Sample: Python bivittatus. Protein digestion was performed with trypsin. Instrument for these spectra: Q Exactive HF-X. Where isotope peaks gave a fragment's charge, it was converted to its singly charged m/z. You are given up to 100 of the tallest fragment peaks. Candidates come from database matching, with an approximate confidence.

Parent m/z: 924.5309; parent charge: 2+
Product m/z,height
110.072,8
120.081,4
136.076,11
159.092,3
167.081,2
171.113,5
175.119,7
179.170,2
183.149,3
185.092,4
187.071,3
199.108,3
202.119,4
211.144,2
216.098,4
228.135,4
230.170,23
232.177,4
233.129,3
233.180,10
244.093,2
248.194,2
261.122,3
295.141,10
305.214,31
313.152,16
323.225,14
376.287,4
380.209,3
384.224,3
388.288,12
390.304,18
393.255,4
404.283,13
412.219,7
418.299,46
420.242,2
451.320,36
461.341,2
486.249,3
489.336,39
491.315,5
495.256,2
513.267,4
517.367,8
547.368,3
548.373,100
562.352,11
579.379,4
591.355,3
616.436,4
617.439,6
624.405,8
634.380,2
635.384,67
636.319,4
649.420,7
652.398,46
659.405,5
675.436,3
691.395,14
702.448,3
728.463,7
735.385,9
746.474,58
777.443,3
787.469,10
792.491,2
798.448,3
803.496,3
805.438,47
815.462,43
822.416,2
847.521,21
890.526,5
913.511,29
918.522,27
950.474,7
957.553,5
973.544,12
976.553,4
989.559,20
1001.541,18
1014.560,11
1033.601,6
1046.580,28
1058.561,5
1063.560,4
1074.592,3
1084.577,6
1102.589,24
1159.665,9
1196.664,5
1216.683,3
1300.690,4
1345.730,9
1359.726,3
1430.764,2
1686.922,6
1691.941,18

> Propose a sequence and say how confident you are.
[TMTpro]-LAYYWTPTPK[TMTpro] (confidence 99%)

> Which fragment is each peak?
136.076 → imm Y
159.092 → imm W
171.113 → internal TP-CO
199.108 → internal TP
305.214 → tag ion
390.304 → a1
418.299 → b1
451.320 → y1
461.341 → a2
489.336 → b2
548.373 → y2
624.405 → a3
649.420 → y3
652.398 → b3
728.463 → y4-H2O
746.474 → y4
787.469 → a4
815.462 → b4
847.521 → y5
973.544 → a5
1001.541 → b5
1033.601 → y6
1074.592 → a6
1084.577 → b6-H2O
1102.589 → b6
1196.664 → y7
1300.690 → b8
1359.726 → y8
1430.764 → y9

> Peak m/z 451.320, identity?
At m/z 451.320 the ion is y1, which denotes the last residue (K), charge 1+.